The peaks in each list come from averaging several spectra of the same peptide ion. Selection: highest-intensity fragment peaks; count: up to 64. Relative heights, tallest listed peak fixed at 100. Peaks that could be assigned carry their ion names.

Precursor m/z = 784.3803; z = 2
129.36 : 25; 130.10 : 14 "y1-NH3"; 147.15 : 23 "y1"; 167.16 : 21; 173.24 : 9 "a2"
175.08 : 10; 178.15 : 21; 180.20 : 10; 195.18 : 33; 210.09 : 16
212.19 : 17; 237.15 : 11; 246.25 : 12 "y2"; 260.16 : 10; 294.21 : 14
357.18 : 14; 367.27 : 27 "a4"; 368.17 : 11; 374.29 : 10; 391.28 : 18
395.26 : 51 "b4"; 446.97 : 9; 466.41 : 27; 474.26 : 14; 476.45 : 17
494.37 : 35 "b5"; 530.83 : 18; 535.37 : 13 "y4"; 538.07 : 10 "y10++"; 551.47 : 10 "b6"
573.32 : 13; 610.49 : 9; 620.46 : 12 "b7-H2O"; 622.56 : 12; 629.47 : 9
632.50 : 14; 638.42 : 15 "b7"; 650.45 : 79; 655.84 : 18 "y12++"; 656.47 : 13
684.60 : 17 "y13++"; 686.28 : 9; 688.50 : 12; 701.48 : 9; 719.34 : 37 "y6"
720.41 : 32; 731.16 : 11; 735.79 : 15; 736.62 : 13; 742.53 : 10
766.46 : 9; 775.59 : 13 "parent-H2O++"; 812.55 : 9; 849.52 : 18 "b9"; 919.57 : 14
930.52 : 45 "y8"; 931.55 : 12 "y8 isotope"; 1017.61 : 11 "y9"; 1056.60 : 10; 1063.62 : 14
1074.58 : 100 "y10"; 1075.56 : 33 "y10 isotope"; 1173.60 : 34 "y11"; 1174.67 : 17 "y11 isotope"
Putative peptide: SIGHVGSPNPSC(cam)EVK (secure)
PTMs: carbamidomethylation on C12
Formula: C65H106N20O23S

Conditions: Sample species: Zea mays. Fragmentation was done with HCD. Low-resolution MS/MS; allow 0.5 m/z on fragment masses.